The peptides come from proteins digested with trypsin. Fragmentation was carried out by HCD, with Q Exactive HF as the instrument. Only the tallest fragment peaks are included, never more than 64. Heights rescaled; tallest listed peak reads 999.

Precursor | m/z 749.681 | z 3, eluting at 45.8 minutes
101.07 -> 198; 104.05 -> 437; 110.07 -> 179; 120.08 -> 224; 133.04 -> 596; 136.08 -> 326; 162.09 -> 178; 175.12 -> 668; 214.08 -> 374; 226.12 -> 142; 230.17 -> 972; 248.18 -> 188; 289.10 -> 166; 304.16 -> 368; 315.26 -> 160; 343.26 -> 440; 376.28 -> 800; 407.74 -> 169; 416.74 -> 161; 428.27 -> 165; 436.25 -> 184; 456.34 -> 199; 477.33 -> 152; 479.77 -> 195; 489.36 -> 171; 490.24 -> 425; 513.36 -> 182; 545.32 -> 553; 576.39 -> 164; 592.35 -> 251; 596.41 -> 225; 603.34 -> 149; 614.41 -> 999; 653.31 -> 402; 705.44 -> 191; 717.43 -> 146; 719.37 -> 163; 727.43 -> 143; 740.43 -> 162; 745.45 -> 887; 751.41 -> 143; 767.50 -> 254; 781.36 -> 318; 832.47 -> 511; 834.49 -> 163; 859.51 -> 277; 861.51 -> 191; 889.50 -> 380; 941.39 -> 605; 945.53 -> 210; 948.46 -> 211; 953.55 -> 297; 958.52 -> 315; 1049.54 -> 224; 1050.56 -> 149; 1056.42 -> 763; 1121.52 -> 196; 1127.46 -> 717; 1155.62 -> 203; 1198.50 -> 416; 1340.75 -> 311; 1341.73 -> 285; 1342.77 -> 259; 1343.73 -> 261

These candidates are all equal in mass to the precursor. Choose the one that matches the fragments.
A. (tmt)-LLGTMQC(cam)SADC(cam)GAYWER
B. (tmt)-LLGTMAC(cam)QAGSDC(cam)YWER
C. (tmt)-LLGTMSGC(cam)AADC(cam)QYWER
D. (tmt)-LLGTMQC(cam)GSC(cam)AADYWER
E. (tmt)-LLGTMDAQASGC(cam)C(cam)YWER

Candidate C. Counting the matched b and y ions gives 13 for A, 9 for B, 16 for C, 9 for D and 9 for E.

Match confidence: 99%
Identified fragments: 101.07 -> immonium Q | 104.05 -> immonium M | 133.04 -> immonium C(cam) | 136.08 -> immonium Y | 175.12 -> y1 | 230.17 -> cleaved tag | 289.10 -> internal-C(cam)Q | 304.16 -> y2 | 315.26 -> a1 | 343.26 -> b1 | 456.34 -> b2 | 490.24 -> y3 | 513.36 -> b3 | 596.41 -> b4-H2O | 614.41 -> b4 | 653.31 -> y4 | 727.43 -> b5-H2O | 745.45 -> b5 | 781.36 -> y5 | 861.51 -> a7 | 889.50 -> b7 | 941.39 -> y6 | 1049.54 -> b8 | 1056.42 -> y7 | 1127.46 -> y8 | 1198.50 -> y9